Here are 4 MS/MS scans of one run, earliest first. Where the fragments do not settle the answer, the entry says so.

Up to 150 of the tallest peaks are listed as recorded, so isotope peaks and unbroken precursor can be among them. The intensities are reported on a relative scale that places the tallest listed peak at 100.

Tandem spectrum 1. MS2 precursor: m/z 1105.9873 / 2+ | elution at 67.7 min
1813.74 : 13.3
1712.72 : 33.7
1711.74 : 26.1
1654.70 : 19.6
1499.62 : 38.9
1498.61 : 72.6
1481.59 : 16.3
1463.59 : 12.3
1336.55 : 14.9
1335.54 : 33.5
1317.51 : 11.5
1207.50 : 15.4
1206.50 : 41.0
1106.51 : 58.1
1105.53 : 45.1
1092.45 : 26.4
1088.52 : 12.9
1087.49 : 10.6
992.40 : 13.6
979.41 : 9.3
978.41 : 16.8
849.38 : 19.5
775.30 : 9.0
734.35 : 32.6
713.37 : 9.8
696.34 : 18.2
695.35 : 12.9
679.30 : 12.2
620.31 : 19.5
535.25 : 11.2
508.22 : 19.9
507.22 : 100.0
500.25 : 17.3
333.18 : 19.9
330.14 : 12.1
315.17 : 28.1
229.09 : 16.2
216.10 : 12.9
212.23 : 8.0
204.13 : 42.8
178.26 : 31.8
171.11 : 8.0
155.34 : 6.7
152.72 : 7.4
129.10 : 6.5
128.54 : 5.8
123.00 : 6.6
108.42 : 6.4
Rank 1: GLNNTGGVYENNEDNIC[+71.0371]EGK
Probability correct: 0.90
Not ruled out: nothing close
Peak identities: 204.13 -> y2, 333.18 -> y3, 507.22 -> y4, 620.31 -> y5, 734.35 -> y6, 849.38 -> y7, 978.41 -> y8, 1092.45 -> y9, 1206.50 -> y10, 1335.54 -> y11, 1498.61 -> y12, 1654.70 -> y14, 1711.74 -> y15, 171.11 -> b2, 500.25 -> b5, 713.37 -> b8, 129.10 -> y1-H2O, 315.17 -> y3-H2O, 1481.59 -> y12-NH3, 695.35 -> b8-H2O, 696.34 -> b8-NH3, 216.10 -> int. NT, 229.09 -> int. NN, 330.14 -> int. NNT, 508.22 -> y4 iso1, 979.41 -> y8 iso1, 1207.50 -> y10 iso1, 1336.55 -> y11 iso1, 1499.62 -> y12 iso1

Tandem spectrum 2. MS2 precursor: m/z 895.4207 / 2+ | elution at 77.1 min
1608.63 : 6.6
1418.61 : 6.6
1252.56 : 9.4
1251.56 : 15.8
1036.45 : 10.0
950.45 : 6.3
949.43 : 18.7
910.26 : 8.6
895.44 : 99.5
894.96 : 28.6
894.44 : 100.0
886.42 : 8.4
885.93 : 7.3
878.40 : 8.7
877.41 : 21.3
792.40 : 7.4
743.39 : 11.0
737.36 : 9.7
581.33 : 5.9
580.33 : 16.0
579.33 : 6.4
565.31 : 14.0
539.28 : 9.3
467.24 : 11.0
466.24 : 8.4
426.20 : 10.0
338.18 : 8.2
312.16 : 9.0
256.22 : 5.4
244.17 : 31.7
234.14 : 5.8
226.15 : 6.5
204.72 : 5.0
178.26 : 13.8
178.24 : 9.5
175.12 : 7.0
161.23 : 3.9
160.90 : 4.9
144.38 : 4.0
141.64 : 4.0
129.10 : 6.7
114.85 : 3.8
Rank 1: DPVNLSQSPDGN(deam)GGLYR
Probability correct: 0.98
Not ruled out: nothing close
Peak identities: 175.12 -> y1, 338.18 -> y2, 565.31 -> y5, 737.36 -> y7, 949.43 -> y9, 1251.56 -> y12, 312.16 -> b3, 426.20 -> b4, 539.28 -> b5, 886.42 -> prec-H2O²⁺, 1252.56 -> y12 iso1

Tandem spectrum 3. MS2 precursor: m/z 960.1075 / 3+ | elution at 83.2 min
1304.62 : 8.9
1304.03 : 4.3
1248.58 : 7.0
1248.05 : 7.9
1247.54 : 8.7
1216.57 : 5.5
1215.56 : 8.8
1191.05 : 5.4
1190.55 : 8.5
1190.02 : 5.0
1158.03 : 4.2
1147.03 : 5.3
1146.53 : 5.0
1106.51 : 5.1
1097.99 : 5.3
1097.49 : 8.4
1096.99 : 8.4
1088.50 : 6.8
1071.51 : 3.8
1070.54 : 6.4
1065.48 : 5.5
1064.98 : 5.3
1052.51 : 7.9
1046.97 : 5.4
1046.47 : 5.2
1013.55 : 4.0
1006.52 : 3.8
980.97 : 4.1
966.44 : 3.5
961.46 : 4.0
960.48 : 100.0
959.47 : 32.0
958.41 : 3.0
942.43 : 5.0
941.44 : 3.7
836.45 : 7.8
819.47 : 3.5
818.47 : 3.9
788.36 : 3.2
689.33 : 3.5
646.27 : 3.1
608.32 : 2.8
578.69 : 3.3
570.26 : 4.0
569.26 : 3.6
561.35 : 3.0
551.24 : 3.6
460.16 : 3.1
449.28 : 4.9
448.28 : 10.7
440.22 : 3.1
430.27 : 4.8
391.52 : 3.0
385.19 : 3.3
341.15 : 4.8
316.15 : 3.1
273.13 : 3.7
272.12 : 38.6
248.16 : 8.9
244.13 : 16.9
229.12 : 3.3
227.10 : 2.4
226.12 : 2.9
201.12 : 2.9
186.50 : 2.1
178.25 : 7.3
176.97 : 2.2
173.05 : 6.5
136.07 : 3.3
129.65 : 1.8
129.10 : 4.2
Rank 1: none found

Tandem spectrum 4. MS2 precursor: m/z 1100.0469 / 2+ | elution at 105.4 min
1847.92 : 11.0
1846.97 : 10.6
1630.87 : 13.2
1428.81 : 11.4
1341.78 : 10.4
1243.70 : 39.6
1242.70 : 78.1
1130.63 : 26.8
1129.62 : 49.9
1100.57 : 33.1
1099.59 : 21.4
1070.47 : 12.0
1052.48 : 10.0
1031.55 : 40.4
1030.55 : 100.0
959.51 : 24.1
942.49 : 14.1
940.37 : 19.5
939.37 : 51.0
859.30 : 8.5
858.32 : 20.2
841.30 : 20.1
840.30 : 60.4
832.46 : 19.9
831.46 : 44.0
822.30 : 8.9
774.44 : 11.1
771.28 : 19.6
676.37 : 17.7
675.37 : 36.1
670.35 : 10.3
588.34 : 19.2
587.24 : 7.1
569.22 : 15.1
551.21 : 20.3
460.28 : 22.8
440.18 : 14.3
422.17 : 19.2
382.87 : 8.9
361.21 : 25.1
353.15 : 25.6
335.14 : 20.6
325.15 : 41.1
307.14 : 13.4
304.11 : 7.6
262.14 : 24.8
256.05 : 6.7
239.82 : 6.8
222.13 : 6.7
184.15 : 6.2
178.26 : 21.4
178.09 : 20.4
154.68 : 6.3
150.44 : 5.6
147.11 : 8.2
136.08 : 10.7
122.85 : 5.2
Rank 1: (ac)-YFSESDSVLVAQGVSGAVVDK
Probability correct: 0.90
Not ruled out: nothing close
Peak identities: 147.11 -> y1, 262.14 -> y2, 361.21 -> y3, 460.28 -> y4, 588.34 -> y6, 675.37 -> y7, 774.44 -> y8, 831.46 -> y9, 959.51 -> y10, 1030.55 -> y11, 1129.62 -> y12, 1242.70 -> y13, 1341.78 -> y14, 1428.81 -> y15, 1630.87 -> y17, 1846.97 -> y19, 353.15 -> b2, 440.18 -> b3, 569.22 -> b4, 771.28 -> b6, 858.32 -> b7, 1070.47 -> b9, 942.49 -> y10-NH3, 335.14 -> b2-H2O, 422.17 -> b3-H2O, 551.21 -> b4-H2O, 840.30 -> b7-H2O, 939.37 -> b8-H2O, 178.09 -> a1, 325.15 -> a2, 304.11 -> int. SES, 136.08 -> Y immonium, 676.37 -> y7 iso1, 832.46 -> y9 iso1, 841.30 -> b7-H2O iso1, 940.37 -> b8-H2O iso1, 1031.55 -> y11 iso1, 1130.63 -> y12 iso1, 1243.70 -> y13 iso1

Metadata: Yeast (Saccharomyces cerevisiae) strains expressing HA-tagged Tom40 or a Tom40-18 variant were compared with a pdr5-deletion strain carrying the empty p426-ADH vector, four replicates each. The design likely probes proteins associated with the mitochondrial outer membrane translocase Tom40. Conditions of this sample: organism: Saccharomyces cerevisiae. Digestion was done with trypsin. The peptide ions were fragmented by HCD.